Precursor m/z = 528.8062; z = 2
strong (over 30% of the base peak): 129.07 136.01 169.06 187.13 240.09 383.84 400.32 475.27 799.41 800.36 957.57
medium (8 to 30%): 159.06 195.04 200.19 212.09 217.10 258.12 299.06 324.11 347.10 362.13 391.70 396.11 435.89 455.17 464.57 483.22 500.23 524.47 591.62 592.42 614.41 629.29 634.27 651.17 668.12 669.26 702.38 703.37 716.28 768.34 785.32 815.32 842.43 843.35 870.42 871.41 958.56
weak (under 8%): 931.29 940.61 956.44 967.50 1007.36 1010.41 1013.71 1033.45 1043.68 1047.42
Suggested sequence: VSAPNLLNTK
Est. probability: 0.99
Elemental formula: C46H81N13O15 | Explained intensity: 49% | Bond coverage: 6 of 9 | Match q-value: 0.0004 | From protein: Ribosome quality control complex subunit NEMF (nemf.L, A0A1L8F9T4) | Location: 1059-1068 | Taxon: Xenopus laevis
Annotated peaks:
362.13	y_3
475.27	y_4
702.38	y_6
799.41	y_7
400.32	y_7 2+
870.42	y_8
435.89	y_8 2+
957.57	y_9
187.13	b_2
258.12	b_3
129.07	y_1-H2O
940.61	y_9-NH3
169.06	b_2-H2O
240.09	b_3-H2O
159.06	a_2
800.36	y_7 M+1
958.56	y_9 M+1

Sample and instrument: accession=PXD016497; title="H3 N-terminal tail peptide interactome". Sample species: Xenopus laevis. Conditions of this sample: material: egg extract; extract: biotinylated H3.3 N-terminal tail peptide pull-down, streptavidin beads. Protein cleavage by trypsin. Acquired on Orbitrap Fusion with HCD. MS2 resolution: low (0.5 m/z tolerance).